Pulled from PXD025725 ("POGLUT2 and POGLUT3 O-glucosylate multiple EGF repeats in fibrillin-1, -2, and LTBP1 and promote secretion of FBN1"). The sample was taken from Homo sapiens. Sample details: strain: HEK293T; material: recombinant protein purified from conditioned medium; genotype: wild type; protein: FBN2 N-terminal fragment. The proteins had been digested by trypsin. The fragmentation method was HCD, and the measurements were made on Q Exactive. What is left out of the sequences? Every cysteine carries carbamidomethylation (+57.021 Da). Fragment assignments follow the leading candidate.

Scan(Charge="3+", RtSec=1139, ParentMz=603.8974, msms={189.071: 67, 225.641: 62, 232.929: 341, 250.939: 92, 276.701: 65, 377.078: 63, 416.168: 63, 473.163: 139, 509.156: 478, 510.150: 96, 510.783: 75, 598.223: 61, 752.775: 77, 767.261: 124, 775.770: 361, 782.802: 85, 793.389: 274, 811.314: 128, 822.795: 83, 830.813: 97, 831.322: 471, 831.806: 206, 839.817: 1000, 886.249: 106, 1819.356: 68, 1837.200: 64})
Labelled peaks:
mz,ion
839.817,y(18)++
831.322,y(18)-NH3++
793.389,y(8)
811.314,y(17)++
830.813,y(18)-H2O++
782.802,y(16)++
189.071,b(2)
598.223,precursor-NH3+++
Match: MGGGGAMNMGDPYGSGGQK with a potassium ion in place of a proton (+37.956 Da) (unlocalised) [tentative, 40%]